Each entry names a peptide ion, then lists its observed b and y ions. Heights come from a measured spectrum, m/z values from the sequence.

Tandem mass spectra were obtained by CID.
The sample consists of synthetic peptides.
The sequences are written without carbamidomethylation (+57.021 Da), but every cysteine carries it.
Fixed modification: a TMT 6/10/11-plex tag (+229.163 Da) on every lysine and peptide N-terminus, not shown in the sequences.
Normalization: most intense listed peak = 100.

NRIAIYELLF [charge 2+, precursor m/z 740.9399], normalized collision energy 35
279.170 / 2 y2+
399.263 / 2 b5++
480.795 / 5 b6++
500.314 / 1 b2+
545.316 / 59 b7++
601.858 / 100 b8++
658.400 / 69 b9++
684.360 / 9 y5+
797.444 / 4 y6+
960.583 / 3 b6+
1089.625 / 11 b7+
1202.709 / 12 b8+
1315.794 / 1 b9+

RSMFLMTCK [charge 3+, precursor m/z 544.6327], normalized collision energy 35
193.639 / 3 b1++
237.155 / 3 b2++
268.657 / 7 y2++
302.676 / 4 b3++
319.181 / 9 y3++
376.276 / 69 y1+
384.701 / 2 y4++
386.271 / 2 b1+
432.752 / 64 b5++
441.243 / 1 y5++
473.303 / 6 b2+
498.272 / 61 b6++
514.777 / 5 y6++
536.306 / 57 y2+
548.796 / 2 b7++
604.344 / 5 b3+
628.811 / 16 b8++
637.354 / 100 y3+
751.412 / 14 b4+
768.395 / 30 y4+
864.496 / 22 b5+
881.479 / 5 y5+
995.537 / 8 b6+
1028.547 / 1 y6+
1096.584 / 1 b7+
1159.588 / 1 y7+
1246.620 / 1 y8+

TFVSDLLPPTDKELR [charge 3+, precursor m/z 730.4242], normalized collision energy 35
288.203 / 23 y2+
331.218 / 4 b1+
387.755 / 24 y4++
445.269 / 2 y5++
478.286 / 7 b2+
495.793 / 2 y6++
544.319 / 4 y7++
577.355 / 8 b3+
592.845 / 100 y8++
649.388 / 10 y9++
664.387 / 3 b4+
705.930 / 63 y10++
763.443 / 2 y11++
774.503 / 6 y4+
779.414 / 77 b5+
806.959 / 8 y12++
856.493 / 3 y13++
887.014 / 2 b12++
889.530 / 1 y5+
892.498 / 47 b6+
930.027 / 12 y14++
951.535 / 38 b13++
990.578 / 2 y6+
1005.582 / 59 b7+
1008.077 / 15 b14++
1087.631 / 15 y7+
1184.684 / 52 y8+
1297.768 / 3 y9+
1415.762 / 6 b11+

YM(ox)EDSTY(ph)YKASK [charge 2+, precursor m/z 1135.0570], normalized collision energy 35
376.276 / 2 y1+
393.234 / 3 b1+
463.308 / 4 y2+
534.345 / 3 y3+
540.269 / 1 b2+
669.312 / 3 b3+
743.391 / 3 y8++
784.339 / 29 b4+
871.370 / 2 b5+
891.603 / 4 y4+
938.944 / 2 y11++
947.423 / 1 b11++
972.418 / 1 b6+
1054.666 / 100 y5+
1297.696 / 2 y6+
1378.511 / 1 b8+
1398.743 / 2 y7+
1485.776 / 32 y8+
1600.802 / 4 y9+
1735.769 / 1 b9+
1806.806 / 2 b10+
1876.880 / 1 y11+